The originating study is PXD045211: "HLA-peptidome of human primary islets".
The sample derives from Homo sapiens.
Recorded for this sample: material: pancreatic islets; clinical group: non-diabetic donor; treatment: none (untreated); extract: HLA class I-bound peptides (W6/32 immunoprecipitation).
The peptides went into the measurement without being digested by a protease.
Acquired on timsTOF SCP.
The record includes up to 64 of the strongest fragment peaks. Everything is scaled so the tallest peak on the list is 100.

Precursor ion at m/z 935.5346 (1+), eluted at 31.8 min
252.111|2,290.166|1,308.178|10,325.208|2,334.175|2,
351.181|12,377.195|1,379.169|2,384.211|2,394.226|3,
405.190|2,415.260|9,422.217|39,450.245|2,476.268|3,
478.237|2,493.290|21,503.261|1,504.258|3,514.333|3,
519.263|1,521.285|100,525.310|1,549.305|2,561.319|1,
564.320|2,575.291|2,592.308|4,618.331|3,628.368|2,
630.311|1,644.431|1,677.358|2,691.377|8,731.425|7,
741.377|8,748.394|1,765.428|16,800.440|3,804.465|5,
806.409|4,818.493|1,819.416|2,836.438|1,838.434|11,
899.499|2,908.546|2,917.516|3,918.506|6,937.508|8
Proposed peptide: AVHNVPLSV (very high)
Modifications: none
Molecular formula: C42H70N12O12
Theoretical neutral mass: 934.5236 Da
Matched intensity: 74%
Cleavages seen: 6 of 8
Source protein: Sulfiredoxin-1 (SRXN1, Q9BYN0)
Residues: 40-48
Protein's organism: Homo sapiens
Order taken from the database: A1-V2, S8-V9
Peak assignments: 252.111 internal-HN | 308.178 b3 | 351.181 internal-VHN | 394.226 a4 | 405.190 b4-NH3 | 415.260 y4 | 422.217 b4 | 450.245 internal-VHNV | 493.290 a5 | 504.258 b5-NH3 | 514.333 y5 | 521.285 b5 | 618.331 b6 | 628.368 y6 | 731.425 b7 | 748.394 y7-NH3 | 765.428 y7 | 800.440 b8-H2O | 917.516 precursor-H2O | 918.506 precursor-NH3